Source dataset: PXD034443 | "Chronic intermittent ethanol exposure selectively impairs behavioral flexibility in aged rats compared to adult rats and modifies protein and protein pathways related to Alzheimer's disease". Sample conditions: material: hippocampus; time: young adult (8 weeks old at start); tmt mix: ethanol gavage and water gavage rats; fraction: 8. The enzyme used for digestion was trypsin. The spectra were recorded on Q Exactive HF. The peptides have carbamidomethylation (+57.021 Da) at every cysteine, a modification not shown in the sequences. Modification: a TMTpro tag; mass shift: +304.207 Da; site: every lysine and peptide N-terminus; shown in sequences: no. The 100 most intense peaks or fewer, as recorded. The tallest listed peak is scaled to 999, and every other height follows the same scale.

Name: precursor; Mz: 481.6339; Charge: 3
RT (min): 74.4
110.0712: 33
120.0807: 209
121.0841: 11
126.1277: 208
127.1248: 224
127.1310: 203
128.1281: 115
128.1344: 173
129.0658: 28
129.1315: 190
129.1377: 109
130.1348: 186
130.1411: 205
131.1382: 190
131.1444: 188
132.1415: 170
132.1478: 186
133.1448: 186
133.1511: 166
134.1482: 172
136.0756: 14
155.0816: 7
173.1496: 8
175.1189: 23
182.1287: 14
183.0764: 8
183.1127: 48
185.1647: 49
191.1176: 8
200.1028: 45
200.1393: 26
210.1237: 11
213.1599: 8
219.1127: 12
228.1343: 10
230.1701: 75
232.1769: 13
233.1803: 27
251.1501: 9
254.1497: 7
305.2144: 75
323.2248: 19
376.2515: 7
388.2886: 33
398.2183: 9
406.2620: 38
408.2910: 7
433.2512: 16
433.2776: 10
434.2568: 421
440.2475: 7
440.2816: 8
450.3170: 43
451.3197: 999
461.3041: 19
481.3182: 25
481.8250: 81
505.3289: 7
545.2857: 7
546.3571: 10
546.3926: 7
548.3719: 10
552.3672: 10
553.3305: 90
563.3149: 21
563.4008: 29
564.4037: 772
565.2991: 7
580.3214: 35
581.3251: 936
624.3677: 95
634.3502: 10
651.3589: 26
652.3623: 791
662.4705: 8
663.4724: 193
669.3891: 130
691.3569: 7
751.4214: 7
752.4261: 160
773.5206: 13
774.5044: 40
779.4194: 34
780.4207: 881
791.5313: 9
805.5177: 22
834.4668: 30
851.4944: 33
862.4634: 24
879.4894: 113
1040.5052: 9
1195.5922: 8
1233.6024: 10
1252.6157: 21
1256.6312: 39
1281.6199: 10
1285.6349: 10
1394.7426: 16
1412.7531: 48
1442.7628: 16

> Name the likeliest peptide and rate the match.
EFAQVIK, 99%

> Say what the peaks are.
120.08 immonium F, 121.08 immonium F isotope, 126.13 reporter, 127.12 reporter, 127.13 reporter, 128.13 reporter, 128.13 reporter, 129.13 reporter, 129.14 reporter, 130.13 reporter, 130.14 reporter, 131.14 reporter, 131.14 reporter, 132.14 reporter, 132.15 reporter, 133.14 reporter, 133.15 reporter, 134.15 reporter, 185.16 VI-CO internal, 191.12 FA-CO internal, 200.10 AQ internal, 200.14 QV-CO internal, 213.16 VI internal, 219.11 FA internal, 228.13 QV internal, 305.21 whole tag, 406.26 a1, 434.26 b1, 451.32 y1, 546.39 y2-H2O, 553.33 a2, 563.31 b2-H2O, 564.40 y2, 581.33 b2, 624.37 a3, 634.35 b3-H2O, 652.36 b3, 663.47 y3, 752.43 a4, 773.52 y4-H2O, 774.50 y4-NH3, 780.42 b4, 791.53 y4, 851.49 a5, 862.46 b5-NH3, 879.49 b5

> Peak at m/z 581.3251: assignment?
m/z 581.3251 represents b2, namely the first 2 residues (EF), charge 1+.